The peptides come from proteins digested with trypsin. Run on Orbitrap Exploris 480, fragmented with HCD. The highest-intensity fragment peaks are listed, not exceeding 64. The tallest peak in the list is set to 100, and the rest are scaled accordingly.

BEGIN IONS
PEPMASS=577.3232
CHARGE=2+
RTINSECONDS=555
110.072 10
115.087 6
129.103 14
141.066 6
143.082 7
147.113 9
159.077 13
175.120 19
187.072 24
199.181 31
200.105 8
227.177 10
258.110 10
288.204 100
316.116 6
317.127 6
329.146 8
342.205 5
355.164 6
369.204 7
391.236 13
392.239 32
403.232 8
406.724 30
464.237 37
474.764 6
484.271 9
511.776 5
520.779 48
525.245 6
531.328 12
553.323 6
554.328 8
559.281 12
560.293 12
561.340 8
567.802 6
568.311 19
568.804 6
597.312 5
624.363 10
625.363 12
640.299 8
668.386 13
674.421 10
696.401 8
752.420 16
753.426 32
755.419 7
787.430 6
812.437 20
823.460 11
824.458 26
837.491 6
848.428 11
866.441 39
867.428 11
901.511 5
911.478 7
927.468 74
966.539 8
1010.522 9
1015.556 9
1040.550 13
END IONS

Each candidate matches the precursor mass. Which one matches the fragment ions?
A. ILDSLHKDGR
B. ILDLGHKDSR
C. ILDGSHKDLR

Best fit: C
How many b and y ions does each candidate match? 9 for A, 9 for B and 15 for C.

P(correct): 99%
Ions assigned: immonium H (110.072) | y1 (175.120) | a2 (199.181) | b2 (227.177) | y2 (288.204) | b3 (342.205) | y6-18^2 (369.204) | y3 (403.232) | y7^2 (406.724) | y8^2 (464.237) | y9-18^2 (511.776) | y9^2 (520.779) | y4 (531.328) | precursor-18^2 (568.311) | precursor-17^2 (568.804) | y5 (668.386) | y6 (755.419) | y7 (812.437) | b8-18 (848.428) | b8 (866.441) | y8 (927.468) | y9 (1040.550)
Probable co-eluting peptide: AAGEAGAAAIGHR/2 at m/z 576.30, with b2 (143.082) | b3 (200.105) | b4 (329.146) | y5 (553.323) | y6 (624.363) | y8 (752.420) | y9 (823.460)